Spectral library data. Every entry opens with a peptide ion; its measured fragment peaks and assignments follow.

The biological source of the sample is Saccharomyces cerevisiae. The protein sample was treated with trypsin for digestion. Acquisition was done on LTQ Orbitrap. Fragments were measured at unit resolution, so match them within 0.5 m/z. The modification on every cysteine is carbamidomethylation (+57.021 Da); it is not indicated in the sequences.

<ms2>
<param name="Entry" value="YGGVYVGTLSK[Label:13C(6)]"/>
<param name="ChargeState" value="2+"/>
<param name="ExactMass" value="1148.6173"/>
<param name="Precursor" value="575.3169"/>
<mz>221.10 249.09 277.13 278.18 349.15 377.12 391.14 436.29 446.34 461.50 488.12 489.21 492.92 495.33 505.97 510.27 511.34 512.37 530.30 538.74 539.50 540.33 544.47 545.35 546.37 551.29 552.53 553.66 554.74 556.27 557.34 558.45 559.75 560.67 561.41 562.48 563.66 564.62 565.70 566.38 567.18 610.27 611.25 619.55 621.43 636.29 639.12 641.80 658.28 659.34 660.40 682.31 729.43 757.48 758.48 759.53 772.52 773.47 870.47 871.53 872.57 916.50 929.50 986.52</mz>
<int>64 73 78 157 264 250 42 267 42 56 41 39 56 43 43 41 322 64 44 97 74 111 83 101 49 90 68 47 103 254 502 106 148 113 91 225 177 159 688 370 63 287 52 50 55 43 211 43 141 176 53 39 83 85 143 53 118 1000 77 239 128 39 202 69</int>
<ion>"b2" "" "" "b3" "a4" "b4" "" "y4-H2O" "" "" "" "" "" "" "" "" "y5" "y5+i" "" "" "" "b5" "" "" "" "" "" "" "" "" "" "" "" "" "" "" "" "" "" "precursor-H2O^2" "" "y6" "y6+i" "" "b6-H2O" "" "" "" "" "" "" "" "" "" "" "" "" "y7" "" "" "" "" "y9" "y10"</ion>
</ms2>
Match confidence: almost certain